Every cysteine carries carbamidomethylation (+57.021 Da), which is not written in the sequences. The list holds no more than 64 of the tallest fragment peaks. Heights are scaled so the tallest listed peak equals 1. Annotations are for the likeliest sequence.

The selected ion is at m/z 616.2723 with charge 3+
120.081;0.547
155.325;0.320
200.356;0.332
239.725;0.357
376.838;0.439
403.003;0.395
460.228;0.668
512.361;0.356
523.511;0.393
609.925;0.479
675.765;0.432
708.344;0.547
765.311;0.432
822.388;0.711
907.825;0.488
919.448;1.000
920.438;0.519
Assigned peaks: immonium F (120.081), y7²⁺ (460.228), y5 (708.344), y6 (822.388), y7 (919.448)
Best match: AQEYDSSFPNWEFAR
How sure: possible, 60%
Other contenders: something unlisted, possible, 40%

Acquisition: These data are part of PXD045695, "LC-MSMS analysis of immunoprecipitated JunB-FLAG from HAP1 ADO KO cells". Biological source: Homo sapiens. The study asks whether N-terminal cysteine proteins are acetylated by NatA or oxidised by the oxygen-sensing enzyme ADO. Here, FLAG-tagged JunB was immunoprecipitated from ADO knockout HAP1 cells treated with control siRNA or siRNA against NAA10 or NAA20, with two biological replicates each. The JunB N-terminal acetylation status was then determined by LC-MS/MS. Experimental condition: strain: HAP1; material: cells; genotype: ADO knockout, transfected with JUNB-FLAG plasmid; health: chronic myelogenous leukemia derived cell line; treatment: non-targeting control siRNA; dose: 25 nM siRNA; medium: IMDM; extract: JUNB-FLAG immunoprecipitation (Flag-Trap), Arg-C digest. For these measurements the instrument was Orbitrap Eclipse and fragmentation was done by HCD.